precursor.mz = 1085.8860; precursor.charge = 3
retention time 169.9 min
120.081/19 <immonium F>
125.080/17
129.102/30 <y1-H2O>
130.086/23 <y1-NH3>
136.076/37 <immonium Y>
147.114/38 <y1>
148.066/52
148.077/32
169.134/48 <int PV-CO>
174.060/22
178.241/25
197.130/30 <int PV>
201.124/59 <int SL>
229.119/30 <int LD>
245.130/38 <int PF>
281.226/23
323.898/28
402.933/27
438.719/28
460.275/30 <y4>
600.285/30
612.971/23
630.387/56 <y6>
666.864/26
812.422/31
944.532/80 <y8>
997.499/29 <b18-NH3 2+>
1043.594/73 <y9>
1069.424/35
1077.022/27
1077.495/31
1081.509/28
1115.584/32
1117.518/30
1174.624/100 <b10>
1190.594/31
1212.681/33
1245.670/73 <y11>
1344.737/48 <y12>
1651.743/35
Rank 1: DKPFFPSLIEYM(ox)SSGPVVAMVWQGLDVVK (high)
Modifications: oxidation on M12
Formula: C152H231N33O42S2
Intensity explained: 57%
Cleavages seen: 8 of 28
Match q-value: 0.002
Protein: Nucleoside diphosphate kinase (ndk-1, Q93576)
Location: 57-85
Order taken from the database: D1-E10, Y11-V17, A19-M20, W22-Q23, G24-L25, D26-V28

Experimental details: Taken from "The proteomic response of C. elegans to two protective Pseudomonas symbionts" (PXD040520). Sample: Caenorhabditis elegans. The study asks how two protective Pseudomonas isolates from the natural C. elegans microbiota change the host proteome. Wild-type worms were raised on peptone-free medium plates with lawns of P. lurida MYb11, P. fluorescens MYb115 or the control E. coli OP50, and were harvested as young adults, with four biological replicates per diet. Recorded for this sample: material: whole body; genotype: wild type; treatment: Pseudomonas lurida MYb11; time: 12 h post L4 (young adult); medium: peptone-free medium plates. Protease: trypsin. Spectra were acquired by HCD fragmentation; the instrument was Orbitrap Fusion Lumos.